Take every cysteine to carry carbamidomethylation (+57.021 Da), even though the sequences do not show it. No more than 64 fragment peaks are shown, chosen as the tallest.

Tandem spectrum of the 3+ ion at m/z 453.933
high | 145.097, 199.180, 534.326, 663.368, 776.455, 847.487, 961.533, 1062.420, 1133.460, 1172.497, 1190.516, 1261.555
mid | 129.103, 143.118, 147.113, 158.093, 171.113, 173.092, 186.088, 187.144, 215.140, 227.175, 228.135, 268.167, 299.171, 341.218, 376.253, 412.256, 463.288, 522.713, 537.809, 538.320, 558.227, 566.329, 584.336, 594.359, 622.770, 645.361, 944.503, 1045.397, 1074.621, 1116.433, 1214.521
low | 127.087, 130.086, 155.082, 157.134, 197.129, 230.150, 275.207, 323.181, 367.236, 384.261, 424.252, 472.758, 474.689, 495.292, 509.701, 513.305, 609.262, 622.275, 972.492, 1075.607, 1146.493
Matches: {"ATLINAIEASTKK": "99%"}
Elemental formula: C59H106N16O20 | Theoretical neutral mass: 1358.7769 Da | Share of listed intensity explained: 66% | Bonds covered: 11 of 12 | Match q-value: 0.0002 | Residues whose order the peaks leave open: A1-T2
Annotated peaks: y(1)-H2O at 129.10, y(1)-NH3 at 130.09, a(2) at 145.10, y(1) at 147.11, b(2)-H2O at 155.08, NA-CO internal at 158.09, b(2) at 173.09, NA internal at 186.09, TL-CO internal at 187.14, TL-H2O internal at 197.13, LI-CO internal at 199.18, TL internal at 215.14, LI internal at 227.18, IN internal at 228.14, TK internal at 230.15, b(3)-H2O at 268.17, y(2) at 275.21, INA internal at 299.17, y(6)-H2O²⁺ at 323.18, LIN internal at 341.22, y(3) at 376.25, LINA internal at 412.26, y(8)²⁺ at 424.25, y(4) at 463.29, y(9)-NH3²⁺ at 472.76, b(5)-H2O at 495.29, b(5) at 513.31, y(5) at 534.33, y(10)²⁺ at 537.81, b(6)-H2O at 566.33, b(6) at 584.34, y(11)²⁺ at 594.36, y(6)-H2O at 645.36, y(6) at 663.37, y(7) at 776.46, y(8) at 847.49, y(9)-NH3 at 944.50, y(9) at 961.53, y(10) at 1074.62

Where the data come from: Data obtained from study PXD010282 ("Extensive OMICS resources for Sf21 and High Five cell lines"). Species listed for the study: Spodoptera frugiperda and Trichoplusia ni. The sample: strain: High Five; material: cells; extract: tryptic peptides, high pH reversed-phase prefractionated; method: MaxQuant Andromeda peak list, HCD FTMS. The protein sample was treated with trypsin for digestion. The software merged each recognised isotope cluster into one peak at charge 1.